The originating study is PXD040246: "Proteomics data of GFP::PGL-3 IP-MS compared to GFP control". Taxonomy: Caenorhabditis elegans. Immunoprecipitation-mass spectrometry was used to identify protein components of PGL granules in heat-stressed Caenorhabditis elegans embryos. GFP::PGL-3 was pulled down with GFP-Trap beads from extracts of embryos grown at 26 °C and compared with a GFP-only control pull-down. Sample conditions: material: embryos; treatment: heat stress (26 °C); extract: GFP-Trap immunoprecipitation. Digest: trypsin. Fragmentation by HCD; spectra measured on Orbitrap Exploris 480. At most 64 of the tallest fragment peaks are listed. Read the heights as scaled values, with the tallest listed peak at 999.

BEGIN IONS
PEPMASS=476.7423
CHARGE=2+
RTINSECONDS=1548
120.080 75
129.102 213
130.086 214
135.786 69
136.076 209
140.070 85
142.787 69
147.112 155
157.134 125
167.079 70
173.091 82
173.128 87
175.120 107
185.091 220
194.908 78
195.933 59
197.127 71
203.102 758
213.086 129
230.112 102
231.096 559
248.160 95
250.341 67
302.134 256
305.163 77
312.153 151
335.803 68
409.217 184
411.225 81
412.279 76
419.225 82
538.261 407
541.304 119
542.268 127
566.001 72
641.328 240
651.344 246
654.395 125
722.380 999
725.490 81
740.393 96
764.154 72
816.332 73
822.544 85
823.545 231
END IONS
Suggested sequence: DPVVMYTK [firm]
Modified residues: none
Chemical formula: C43H69N9O13S
Calculated monoisotopic mass: 951.4736 Da
Mass error: -3.7 ppm
Intensity explained: 39%
Bonds covered: 7 of 7
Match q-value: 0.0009
Species: Caenorhabditis elegans
Precursor neutral mass: 951.470 Da
Order not shown by the fragments: none
Fragment annotation:
147.11: y1
248.16: y2
641.33: y5
740.39: y6
419.23: y7++
213.09: b2
312.15: b3
411.23: b4
542.27: b5
129.10: y1-H2O
130.09: y1-NH3
722.38: y6-H2O
185.09: a2
136.08: immonium Y